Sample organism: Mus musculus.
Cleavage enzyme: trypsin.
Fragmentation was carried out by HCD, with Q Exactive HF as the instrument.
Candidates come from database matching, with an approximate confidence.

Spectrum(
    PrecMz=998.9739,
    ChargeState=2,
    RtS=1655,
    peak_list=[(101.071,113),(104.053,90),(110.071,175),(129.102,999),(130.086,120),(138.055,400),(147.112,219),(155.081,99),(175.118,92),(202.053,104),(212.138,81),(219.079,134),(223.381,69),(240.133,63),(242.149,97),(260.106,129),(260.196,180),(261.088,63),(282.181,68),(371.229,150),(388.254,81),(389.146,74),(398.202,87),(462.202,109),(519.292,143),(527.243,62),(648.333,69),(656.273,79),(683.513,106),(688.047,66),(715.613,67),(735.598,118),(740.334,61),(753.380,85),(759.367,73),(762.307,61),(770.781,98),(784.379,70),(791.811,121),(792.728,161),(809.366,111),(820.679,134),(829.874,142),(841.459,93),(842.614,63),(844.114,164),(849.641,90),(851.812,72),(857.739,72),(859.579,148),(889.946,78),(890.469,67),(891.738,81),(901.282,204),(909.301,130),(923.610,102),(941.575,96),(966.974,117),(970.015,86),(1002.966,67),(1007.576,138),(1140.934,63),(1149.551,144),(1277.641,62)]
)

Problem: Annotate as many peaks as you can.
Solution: y1 147.112, y2 260.196, y3 388.254, y4 519.292, y5 648.333, y9 1149.551, y10 1277.641, y14(2+) 889.946, b2 219.079, b4 462.202, y1-H2O 129.102, y1-NH3 130.086, y3-NH3 371.229, y6-NH3 759.367, b2-CH4SO 155.081, b4-CH4SO 398.202, b5-CH4SO 527.243, b7-CH4SO 784.379, precursor-CH4SO(2+) 966.974, QEM internal 389.146, imm. Q 101.071, imm. M 104.053

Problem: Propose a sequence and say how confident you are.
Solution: AM[Oxidation]KDEEKMELQEMQLK
ID confidence: almost certain
Not ruled out: none found

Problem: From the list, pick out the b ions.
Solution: b2 and b4.

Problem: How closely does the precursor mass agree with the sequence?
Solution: +0.9 ppm, based on a calculated m/z of 998.9730.

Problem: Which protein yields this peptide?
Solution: Tropomyosin beta chain (Tpm2, P58774), residues 134 to 149.

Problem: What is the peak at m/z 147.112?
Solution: That's y1 at m/z 147.112, in other words the last residue (K), charge 1+.